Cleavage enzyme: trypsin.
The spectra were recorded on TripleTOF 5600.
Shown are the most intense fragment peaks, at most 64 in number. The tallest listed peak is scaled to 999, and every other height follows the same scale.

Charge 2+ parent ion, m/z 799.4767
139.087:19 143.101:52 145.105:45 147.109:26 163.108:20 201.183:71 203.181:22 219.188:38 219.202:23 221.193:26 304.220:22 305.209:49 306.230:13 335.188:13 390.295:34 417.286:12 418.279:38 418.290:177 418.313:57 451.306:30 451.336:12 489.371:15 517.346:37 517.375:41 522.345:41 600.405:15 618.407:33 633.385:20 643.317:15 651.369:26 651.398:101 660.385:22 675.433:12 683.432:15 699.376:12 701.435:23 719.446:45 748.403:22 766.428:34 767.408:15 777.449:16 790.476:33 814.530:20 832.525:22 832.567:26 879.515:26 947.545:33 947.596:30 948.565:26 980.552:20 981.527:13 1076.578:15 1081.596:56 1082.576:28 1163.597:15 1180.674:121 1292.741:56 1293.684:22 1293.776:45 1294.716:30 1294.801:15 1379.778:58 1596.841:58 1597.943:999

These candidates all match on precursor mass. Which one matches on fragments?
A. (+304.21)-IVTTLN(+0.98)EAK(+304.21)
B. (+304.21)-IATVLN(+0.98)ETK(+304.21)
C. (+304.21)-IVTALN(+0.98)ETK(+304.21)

A fits best.

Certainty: 0.99
What each peak is:
* 305.209 = cleaved tag
* 390.295 = a(1)
* 418.290 = b(1)
* 489.371 = a(2)
* 517.375 = b(2)
* 522.345 = y(2)
* 600.405 = b(3)-H2O
* 618.407 = b(3)
* 633.385 = y(3)-H2O
* 651.398 = y(3)
* 719.446 = b(4)
* 748.403 = y(4)-H2O
* 766.428 = y(4)
* 790.476 = parent-H2O++
* 814.530 = b(5)-H2O
* 879.515 = y(5)
* 980.552 = y(6)
* 1081.596 = y(7)
* 1180.674 = y(8)